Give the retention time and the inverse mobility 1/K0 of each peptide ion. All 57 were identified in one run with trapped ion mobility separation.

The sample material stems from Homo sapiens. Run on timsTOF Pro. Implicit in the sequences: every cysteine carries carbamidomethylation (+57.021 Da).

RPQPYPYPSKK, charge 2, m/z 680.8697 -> 1/K0 0.955, RT 13.1 min
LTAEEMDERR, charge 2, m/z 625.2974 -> 1/K0 0.938, RT 16.0 min
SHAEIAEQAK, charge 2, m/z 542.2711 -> 1/K0 0.873, RT 7.6 min
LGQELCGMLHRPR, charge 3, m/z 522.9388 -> 1/K0 0.807, RT 26.2 min
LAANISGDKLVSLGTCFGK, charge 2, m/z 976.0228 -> 1/K0 1.239, RT 38.6 min
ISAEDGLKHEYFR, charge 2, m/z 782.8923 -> 1/K0 1.056, RT 25.2 min
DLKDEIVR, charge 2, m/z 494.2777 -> 1/K0 0.837, RT 24.5 min
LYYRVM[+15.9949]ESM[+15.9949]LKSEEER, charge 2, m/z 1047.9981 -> 1/K0 1.190, RT 26.6 min
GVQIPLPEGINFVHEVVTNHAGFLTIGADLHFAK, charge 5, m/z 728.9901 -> 1/K0 0.997, RT 58.5 min
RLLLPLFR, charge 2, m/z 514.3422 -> 1/K0 0.864, RT 40.4 min
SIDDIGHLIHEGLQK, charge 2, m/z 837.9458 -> 1/K0 1.128, RT 37.6 min
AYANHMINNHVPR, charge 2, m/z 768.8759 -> 1/K0 1.043, RT 16.8 min
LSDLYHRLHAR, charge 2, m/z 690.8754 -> 1/K0 1.002, RT 35.1 min
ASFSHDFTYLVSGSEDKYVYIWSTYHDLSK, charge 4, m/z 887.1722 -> 1/K0 1.072, RT 49.4 min
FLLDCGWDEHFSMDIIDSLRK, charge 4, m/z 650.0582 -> 1/K0 0.879, RT 54.9 min
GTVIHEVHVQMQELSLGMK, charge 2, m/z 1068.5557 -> 1/K0 1.282, RT 37.1 min
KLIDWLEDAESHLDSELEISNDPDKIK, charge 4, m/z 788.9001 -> 1/K0 1.026, RT 53.5 min
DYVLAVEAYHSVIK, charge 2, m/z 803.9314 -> 1/K0 1.116, RT 40.8 min
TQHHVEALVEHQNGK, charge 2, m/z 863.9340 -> 1/K0 1.086, RT 12.6 min
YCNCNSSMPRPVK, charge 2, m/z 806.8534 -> 1/K0 1.018, RT 16.5 min
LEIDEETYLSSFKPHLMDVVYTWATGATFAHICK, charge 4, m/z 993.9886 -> 1/K0 1.106, RT 58.5 min
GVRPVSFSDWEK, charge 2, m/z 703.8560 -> 1/K0 1.012, RT 29.9 min
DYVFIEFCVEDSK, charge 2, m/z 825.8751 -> 1/K0 1.080, RT 58.5 min
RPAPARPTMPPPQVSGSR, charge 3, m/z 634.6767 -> 1/K0 0.868, RT 18.1 min
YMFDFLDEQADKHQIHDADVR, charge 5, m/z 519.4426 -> 1/K0 0.843, RT 37.1 min
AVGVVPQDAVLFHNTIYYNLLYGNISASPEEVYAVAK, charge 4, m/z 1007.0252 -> 1/K0 1.215, RT 57.5 min
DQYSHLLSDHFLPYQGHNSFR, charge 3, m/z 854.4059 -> 1/K0 0.979, RT 36.8 min
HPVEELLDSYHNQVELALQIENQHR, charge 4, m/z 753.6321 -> 1/K0 0.990, RT 44.9 min
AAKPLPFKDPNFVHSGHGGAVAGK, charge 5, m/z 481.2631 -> 1/K0 0.857, RT 22.4 min
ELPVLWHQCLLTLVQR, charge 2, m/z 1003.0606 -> 1/K0 1.198, RT 49.8 min
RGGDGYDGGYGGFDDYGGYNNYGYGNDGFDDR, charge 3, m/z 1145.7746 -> 1/K0 1.023, RT 38.2 min
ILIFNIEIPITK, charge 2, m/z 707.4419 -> 1/K0 1.022, RT 57.3 min
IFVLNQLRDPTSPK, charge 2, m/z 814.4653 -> 1/K0 1.112, RT 35.1 min
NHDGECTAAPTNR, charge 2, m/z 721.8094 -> 1/K0 0.965, RT 7.6 min
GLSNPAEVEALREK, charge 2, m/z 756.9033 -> 1/K0 1.074, RT 25.8 min
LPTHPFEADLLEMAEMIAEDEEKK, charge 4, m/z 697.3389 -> 1/K0 0.984, RT 56.8 min
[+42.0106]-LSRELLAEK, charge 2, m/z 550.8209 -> 1/K0 0.880, RT 23.8 min
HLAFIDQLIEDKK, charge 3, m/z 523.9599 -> 1/K0 0.834, RT 37.8 min
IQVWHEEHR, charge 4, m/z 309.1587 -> 1/K0 0.658, RT 15.7 min
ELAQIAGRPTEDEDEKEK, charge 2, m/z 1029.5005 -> 1/K0 1.145, RT 18.7 min
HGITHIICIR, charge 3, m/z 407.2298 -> 1/K0 0.776, RT 22.1 min
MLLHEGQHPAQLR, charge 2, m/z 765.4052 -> 1/K0 1.055, RT 18.8 min
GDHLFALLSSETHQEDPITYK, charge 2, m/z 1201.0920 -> 1/K0 1.327, RT 40.0 min
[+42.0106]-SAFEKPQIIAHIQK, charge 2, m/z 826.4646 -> 1/K0 1.106, RT 32.2 min
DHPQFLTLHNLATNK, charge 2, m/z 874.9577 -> 1/K0 1.131, RT 30.7 min
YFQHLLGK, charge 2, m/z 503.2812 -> 1/K0 0.855, RT 25.1 min
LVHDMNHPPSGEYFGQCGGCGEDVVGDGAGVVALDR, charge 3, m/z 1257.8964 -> 1/K0 1.091, RT 37.1 min
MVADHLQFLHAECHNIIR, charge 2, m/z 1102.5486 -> 1/K0 1.256, RT 32.2 min
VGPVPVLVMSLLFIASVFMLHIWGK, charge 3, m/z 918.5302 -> 1/K0 1.131, RT 58.9 min
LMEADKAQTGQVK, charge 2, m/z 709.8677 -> 1/K0 1.017, RT 15.8 min
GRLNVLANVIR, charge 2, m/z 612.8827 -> 1/K0 0.968, RT 32.6 min
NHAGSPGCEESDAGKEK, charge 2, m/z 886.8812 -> 1/K0 1.064, RT 7.4 min
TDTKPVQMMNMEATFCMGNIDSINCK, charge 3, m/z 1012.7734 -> 1/K0 1.026, RT 57.9 min
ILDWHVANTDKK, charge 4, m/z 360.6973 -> 1/K0 0.741, RT 23.3 min
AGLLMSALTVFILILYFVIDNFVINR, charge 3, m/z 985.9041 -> 1/K0 1.199, RT 59.4 min
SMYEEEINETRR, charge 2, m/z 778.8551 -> 1/K0 1.046, RT 21.6 min
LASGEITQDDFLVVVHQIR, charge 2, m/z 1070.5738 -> 1/K0 1.273, RT 45.2 min